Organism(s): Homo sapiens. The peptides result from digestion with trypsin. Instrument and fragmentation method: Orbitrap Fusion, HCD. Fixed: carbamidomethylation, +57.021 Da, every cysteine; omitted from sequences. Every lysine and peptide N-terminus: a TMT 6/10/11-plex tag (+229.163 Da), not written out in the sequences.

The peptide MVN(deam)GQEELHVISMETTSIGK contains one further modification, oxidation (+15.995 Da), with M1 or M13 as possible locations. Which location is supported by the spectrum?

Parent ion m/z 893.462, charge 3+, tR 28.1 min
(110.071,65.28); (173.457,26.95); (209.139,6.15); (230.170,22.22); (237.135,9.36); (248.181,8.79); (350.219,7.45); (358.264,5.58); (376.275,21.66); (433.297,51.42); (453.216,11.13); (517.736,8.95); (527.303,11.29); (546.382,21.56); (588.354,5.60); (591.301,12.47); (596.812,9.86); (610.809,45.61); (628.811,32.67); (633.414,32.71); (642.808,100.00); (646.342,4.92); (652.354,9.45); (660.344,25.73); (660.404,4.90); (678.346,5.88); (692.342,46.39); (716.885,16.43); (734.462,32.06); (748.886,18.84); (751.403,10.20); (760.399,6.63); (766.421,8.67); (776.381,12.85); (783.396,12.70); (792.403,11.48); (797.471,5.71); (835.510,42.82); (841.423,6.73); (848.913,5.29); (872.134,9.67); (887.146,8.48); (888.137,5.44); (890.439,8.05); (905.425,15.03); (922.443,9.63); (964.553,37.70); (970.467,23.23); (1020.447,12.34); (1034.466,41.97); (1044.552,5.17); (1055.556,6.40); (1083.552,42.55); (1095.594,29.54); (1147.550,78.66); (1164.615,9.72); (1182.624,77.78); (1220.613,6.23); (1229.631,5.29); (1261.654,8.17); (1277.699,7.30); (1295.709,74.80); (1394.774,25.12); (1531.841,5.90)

Looking at b9++ at 642.808, b8 at 1147.550 and y9 at 1182.624, the match is with M1, not with M13. Site = M1; peptide = M(ox)VN(deam)GQEELHVISMETTSIGK.

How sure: 98%
Interpreted peaks: y1 = 376.275; y2 = 433.297; y3 = 546.382; y4 = 633.414; y5 = 734.462; y6 = 835.510; y7 = 964.553; y8 = 1095.594; y9 = 1182.624; y10 = 1295.709; y11 = 1394.774; y12 = 1531.841; y12++ = 766.421; y17++ = 1044.552; b3 = 591.301; b5 = 776.381; b6 = 905.425; b7 = 1034.466; b8 = 1147.550; b9++ = 642.808; b10++ = 692.342; b11++ = 748.886; b12++ = 792.403; b14++ = 922.443; y1-H2O = 358.264; y9-H2O = 1164.615; y10-H2O = 1277.699; b3-CH4SO = 527.303; b6-CH4SO = 841.423; b7-CH4SO = 970.467; b8-CH4SO = 1083.552; b9-CH4SO = 1220.613; b12-H2O++ = 783.396; b13-H2O++ = 848.913; precursor-CH4SO+++ = 872.134; internal-HV-CO = 209.139; internal-HV = 237.135; internal-LHV = 350.219; immonium H = 110.071; tag ion = 230.170